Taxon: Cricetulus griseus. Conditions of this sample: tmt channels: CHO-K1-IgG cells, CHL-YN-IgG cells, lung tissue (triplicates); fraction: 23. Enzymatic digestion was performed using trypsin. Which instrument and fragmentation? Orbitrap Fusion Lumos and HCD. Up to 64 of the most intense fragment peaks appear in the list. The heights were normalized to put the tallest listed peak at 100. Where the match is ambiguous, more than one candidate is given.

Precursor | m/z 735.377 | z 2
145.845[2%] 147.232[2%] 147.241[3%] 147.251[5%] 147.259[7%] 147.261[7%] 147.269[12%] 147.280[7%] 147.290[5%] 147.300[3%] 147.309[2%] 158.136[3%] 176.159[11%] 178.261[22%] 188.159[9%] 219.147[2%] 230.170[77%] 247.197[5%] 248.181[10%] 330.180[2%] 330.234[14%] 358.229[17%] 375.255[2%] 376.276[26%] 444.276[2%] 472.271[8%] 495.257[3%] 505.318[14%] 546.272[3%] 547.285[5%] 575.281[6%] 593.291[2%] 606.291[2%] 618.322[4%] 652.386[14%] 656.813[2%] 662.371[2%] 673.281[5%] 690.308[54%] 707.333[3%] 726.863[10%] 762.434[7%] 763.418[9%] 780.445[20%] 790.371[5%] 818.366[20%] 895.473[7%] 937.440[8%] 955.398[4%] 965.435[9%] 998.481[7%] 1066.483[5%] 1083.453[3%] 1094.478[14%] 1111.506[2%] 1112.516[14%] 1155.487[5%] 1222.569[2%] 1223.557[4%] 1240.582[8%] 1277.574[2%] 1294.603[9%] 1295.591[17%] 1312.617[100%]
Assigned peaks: 376.276 [y1]; 505.318 [y2]; 652.386 [y3]; 780.445 [y4]; 895.473 [y5]; 998.481 [y6]; 1112.516 [y7]; 358.229 [b1]; 472.271 [b2]; 575.281 [b3]; 690.308 [b4]; 818.366 [b5]; 965.435 [b6]; 1094.478 [b7]; 762.434 [y4-H2O]; 763.418 [y4-NH3]; 673.281 [b4-NH3]; 330.234 [a1]; 444.276 [a2]; 547.285 [a3]; 790.371 [a5]; 937.440 [a6]; 1066.483 [a7]; 726.863 [precursor-NH3²⁺]; 230.170 [intact tag]
Candidate: (tmt)-QNCDQFEK(tmt)
P(correct): 99%
PTMs: a TMT 6/10/11-plex tag on the N-terminus and a TMT 6/10/11-plex tag on K8
Elemental formula: C57[13C]8H102N14[15N]2O20S
Calculated monoisotopic mass: 1468.7386 Da
Explained intensity: 56%
Cleavages seen: 7 of 7
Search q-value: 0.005
Source protein: Albumin (ALB, P02769)
Species: Bos taurus
Observed mass: 1468.739 Da